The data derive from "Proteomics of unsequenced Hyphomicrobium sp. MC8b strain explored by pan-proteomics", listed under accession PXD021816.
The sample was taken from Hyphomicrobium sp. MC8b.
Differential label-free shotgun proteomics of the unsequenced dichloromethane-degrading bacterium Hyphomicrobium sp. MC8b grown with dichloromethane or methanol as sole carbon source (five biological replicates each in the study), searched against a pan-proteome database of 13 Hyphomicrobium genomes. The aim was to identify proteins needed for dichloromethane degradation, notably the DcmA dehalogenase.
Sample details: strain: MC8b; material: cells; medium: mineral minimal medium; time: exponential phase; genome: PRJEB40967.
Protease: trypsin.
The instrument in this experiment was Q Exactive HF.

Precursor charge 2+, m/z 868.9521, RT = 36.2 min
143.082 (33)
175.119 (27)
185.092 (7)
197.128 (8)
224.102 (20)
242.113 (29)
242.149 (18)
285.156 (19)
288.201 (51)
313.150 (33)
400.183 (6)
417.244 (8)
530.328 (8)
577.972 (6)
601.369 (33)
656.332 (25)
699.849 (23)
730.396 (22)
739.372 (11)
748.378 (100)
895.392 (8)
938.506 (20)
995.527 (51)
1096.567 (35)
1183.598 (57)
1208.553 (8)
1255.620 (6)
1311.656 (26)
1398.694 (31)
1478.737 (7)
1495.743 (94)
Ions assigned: 175.119 (y(1) +R), 288.201 (y(2) +L), 417.244 (y(3) +E), 530.328 (y(4) +I), 601.369 (y(5) +A), 730.396 (y(6) +E), 938.506 (y(8) +AH), 995.527 (y(9) +G), 1096.567 (y(10) +T), 1183.598 (y(11) +S), 1311.656 (y(13) +GA), 656.332 (y(13)^2), 1398.694 (y(14) +S), 699.849 (y(14)^2), 1495.743 (y(15) +P), 748.378 (y(15)^2), 143.082 (b(2) +AA), 242.149 (b(3) +V), 1478.737 (y(15)-NH3), 739.372 (y(15)-H2O^2), 185.092 (PS internal), 197.128 (VP internal), 224.102 (PSG-H2O internal), 242.113 (PSG internal), 313.150 (PSGA internal), 400.183 (PSGAS internal)
Peptide candidates:
  AAVPSGASTGAHEAIELR	0.99
Molecular formula: C73H121N23O26 | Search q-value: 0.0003